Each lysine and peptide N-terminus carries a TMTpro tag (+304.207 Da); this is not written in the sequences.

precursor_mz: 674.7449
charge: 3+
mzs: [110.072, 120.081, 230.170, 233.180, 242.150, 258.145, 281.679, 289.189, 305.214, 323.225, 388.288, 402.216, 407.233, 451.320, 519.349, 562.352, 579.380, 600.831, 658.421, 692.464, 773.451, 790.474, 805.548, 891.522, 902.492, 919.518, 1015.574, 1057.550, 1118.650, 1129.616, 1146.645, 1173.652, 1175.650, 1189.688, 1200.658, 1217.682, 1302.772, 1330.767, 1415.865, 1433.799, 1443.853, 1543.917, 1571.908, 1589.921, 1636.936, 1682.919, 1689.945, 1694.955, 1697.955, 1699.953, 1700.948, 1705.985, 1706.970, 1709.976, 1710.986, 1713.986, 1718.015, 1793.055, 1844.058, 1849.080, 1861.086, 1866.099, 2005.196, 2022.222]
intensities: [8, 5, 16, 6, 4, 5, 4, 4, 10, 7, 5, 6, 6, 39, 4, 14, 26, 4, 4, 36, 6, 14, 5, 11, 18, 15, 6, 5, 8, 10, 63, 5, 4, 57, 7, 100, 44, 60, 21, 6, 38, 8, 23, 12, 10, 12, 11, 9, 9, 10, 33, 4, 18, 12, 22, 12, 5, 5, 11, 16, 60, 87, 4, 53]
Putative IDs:
1. TLRDEINAILQK (prob. 0.99)
Modifications: only the fixed ones; Formula: C77[13C]14H158N20[15N]4O26; Monoisotopic mass: 2021.2130 Da; Bond coverage: 8 of 11; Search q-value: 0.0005; From protein: Methionine synthase (MTR, Q99707); Residues: 17-28; Protein's organism: Homo sapiens; Neutral mass: 2021.213 Da
Annotated peaks: [(1217.682, "b8"), (1146.645, "b7"), (1330.767, "b9"), (1189.688, "a8"), (2022.222, "parent"), (1302.772, "a9"), (451.320, "y1"), (1443.853, "b10"), (692.464, "y3"), (579.380, "y2"), (1571.908, "b11"), (1415.865, "a10"), (902.492, "b5-17"), (919.518, "b5"), (790.474, "b4"), (562.352, "y2-17"), (891.522, "a5"), (305.214, "cleaved tag"), (1129.616, "b7-17"), (1543.917, "a11"), (1118.650, "a7"), (1200.658, "b8-17"), (1015.574, "b6-17"), (773.451, "b4-17"), (805.548, "y4"), (658.421, "b3-17"), (242.150, "LQ internal"), (600.831, "b8-17^2+"), (281.679, "y2-17^2+"), (519.349, "b2")]

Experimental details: The analysed material came from Homo sapiens. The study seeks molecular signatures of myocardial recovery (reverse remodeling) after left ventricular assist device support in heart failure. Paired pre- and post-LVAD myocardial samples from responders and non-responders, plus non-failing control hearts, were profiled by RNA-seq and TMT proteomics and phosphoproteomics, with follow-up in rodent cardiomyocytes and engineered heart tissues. The enzyme used for digestion was trypsin. Mass spectrometer used: Q Exactive HF-X. The peak lists were processed by MaxQuant, which moves fragments of known charge to their 1+ m/z.